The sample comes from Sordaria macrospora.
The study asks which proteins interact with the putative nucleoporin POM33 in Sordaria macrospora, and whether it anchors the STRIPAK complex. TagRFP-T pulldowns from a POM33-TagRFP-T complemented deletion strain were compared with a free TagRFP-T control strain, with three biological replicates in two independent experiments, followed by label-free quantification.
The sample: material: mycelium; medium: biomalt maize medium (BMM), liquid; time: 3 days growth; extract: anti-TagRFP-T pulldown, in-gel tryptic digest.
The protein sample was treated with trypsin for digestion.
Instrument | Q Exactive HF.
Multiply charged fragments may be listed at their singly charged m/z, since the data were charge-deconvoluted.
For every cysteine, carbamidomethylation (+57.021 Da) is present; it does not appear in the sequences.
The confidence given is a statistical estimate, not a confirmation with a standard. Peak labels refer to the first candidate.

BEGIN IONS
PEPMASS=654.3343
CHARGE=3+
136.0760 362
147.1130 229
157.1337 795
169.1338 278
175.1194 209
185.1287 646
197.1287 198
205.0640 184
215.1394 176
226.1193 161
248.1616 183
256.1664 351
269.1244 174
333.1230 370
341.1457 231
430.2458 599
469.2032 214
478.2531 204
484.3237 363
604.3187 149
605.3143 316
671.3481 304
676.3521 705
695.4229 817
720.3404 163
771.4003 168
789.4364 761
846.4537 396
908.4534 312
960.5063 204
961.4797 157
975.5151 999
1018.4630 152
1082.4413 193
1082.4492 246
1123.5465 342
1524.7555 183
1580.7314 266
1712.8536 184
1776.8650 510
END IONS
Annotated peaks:
| m/z | ion |
|---|---|
| 147.1130 | y1+ |
| 478.2531 | y4+ |
| 789.4364 | y7+ |
| 846.4537 | y8+ |
| 960.5063 | y9+ |
| 771.4003 | y14++ |
| 185.1287 | b2+ |
| 256.1664 | b3+ |
| 1524.7555 | y14-NH3+ |
| 157.1337 | a2+ |
| 269.1244 | int NGP |
| 341.1457 | int PQD |
| 469.2032 | int PQDQ |
| 136.0760 | imm(Y) |
Peptide call: ALAYPQDQLNGPTLTTEK via the M+1 peak
Estimated probability: 0.90
Bonds covered: 8 of 17 | Precursor neutral mass: 1959.981 Da (M+1 peak)